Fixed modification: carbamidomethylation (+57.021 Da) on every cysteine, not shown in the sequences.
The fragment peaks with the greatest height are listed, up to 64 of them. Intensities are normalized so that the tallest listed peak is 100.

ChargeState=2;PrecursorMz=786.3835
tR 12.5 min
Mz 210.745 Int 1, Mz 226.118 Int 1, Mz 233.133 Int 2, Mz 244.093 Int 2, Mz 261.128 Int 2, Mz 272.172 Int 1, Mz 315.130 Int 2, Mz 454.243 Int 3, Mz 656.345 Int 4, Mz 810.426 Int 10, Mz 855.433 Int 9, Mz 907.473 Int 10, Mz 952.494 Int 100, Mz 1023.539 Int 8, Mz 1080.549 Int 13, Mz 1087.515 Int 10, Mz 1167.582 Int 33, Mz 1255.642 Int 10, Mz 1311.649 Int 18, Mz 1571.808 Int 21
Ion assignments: 272.17 = y2 +PR | 656.35 = y8 | 855.43 = y11 +GAA | 952.49 = y12 +P | 1023.54 = y13 +A | 1080.55 = y14 +G | 1167.58 = y15 +S | 1311.65 = y17 +GS | 261.13 = b2 +M(+15.99)L | 454.24 = y5-NH3 | 233.13 = a2 | 226.12 = internal-GAP
Call: M(+15.99)LGSSGAPGAAAGGGAAPR - 0.90
Formula: C63H106N22O23S
Precursor error: +0.2 ppm
Cleavages seen: 8 of 18
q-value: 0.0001
From protein: GYF domain-containing protein (CHLRE_09g396326v5, A0A2K3DEK7)
Position in protein: 976-994
Protein's organism: Chlamydomonas reinhardtii
Observed mass: 1570.752 Da
Stretches of unproven order: M1-L2, G3-S4, G9-A11, A12-A17, P18-R19

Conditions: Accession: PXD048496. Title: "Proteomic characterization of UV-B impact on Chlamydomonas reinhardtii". The sample was prepared from Chlamydomonas reinhardtii. The sample: material: cells, membrane-enriched pellet; treatment: control (UV-B blocked); time: 16 h; medium: High Salt Medium. Cleaved with trypsin. Spectrometer: Q Exactive HF.